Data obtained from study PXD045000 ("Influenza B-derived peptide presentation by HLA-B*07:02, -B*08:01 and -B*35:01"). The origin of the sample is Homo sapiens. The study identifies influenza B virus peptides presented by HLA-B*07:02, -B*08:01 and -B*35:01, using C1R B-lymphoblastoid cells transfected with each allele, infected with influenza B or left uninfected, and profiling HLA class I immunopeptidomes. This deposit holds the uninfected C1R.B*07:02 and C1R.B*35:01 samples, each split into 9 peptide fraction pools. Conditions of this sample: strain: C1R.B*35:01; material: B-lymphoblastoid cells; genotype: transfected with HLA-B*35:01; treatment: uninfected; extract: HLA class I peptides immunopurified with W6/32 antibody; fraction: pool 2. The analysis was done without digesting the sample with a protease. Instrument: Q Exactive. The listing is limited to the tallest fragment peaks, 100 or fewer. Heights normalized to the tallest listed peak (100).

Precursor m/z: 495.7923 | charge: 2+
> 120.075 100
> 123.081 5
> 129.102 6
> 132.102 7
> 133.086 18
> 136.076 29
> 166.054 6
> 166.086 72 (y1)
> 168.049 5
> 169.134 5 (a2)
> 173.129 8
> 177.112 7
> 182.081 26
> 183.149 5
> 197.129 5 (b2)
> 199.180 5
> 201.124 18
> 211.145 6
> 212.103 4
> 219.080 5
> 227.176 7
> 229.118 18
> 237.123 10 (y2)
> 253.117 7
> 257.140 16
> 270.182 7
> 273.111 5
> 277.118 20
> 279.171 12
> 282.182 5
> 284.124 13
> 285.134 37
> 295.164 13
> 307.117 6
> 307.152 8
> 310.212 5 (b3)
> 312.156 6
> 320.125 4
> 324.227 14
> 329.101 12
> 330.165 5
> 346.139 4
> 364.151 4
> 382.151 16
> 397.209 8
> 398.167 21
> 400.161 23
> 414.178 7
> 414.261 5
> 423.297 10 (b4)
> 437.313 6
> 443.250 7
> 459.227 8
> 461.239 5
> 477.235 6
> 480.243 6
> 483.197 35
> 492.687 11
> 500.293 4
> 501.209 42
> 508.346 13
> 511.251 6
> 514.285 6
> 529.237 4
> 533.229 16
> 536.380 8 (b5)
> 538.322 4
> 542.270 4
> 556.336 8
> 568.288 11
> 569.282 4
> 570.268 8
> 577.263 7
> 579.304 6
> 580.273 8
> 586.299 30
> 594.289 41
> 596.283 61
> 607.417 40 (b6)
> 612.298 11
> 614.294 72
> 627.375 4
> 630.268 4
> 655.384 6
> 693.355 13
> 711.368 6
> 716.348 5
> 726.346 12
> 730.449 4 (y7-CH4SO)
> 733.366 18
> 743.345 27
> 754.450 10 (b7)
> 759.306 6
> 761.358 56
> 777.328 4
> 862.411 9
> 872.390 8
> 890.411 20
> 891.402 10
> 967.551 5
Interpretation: VPILIAM[Oxidation]AF
P(correct): 0.80
Next best: LVPLLAMSF (confidence 0.10)
Another sequence also explains some of the peaks.
Neutral mass: 989.570 Da